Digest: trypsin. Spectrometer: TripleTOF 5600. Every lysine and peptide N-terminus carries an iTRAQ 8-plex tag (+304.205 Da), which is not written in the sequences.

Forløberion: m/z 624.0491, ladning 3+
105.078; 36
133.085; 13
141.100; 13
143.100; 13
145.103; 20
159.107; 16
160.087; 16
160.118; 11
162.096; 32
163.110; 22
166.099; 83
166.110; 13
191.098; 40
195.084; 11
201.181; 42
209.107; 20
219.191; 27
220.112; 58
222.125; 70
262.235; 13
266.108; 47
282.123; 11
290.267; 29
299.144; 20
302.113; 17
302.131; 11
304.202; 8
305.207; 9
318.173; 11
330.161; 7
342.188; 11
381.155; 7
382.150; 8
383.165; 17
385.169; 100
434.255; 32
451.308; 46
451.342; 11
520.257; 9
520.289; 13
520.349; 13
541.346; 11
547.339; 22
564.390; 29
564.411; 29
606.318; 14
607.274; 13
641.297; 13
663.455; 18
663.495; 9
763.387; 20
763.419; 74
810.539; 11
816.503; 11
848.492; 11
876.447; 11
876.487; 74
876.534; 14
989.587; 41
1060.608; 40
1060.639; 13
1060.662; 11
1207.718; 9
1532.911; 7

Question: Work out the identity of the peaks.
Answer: y2 at 564.411 | y4 at 810.539 | b1 at 434.255 | b2 at 547.339 | b4 at 763.419 | b5 at 876.487 | b6 at 989.587 | b7 at 1060.608

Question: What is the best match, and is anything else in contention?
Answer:
* ELTDLLAFVLK, probability 0.99

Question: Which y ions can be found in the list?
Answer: y2 and y4.

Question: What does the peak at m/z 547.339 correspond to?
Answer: The m/z 547.339 peak is b2, meaning the first 2 residues (EL), charge 1+.

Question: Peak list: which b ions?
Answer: b1, b2, b4, b5, b6 and b7.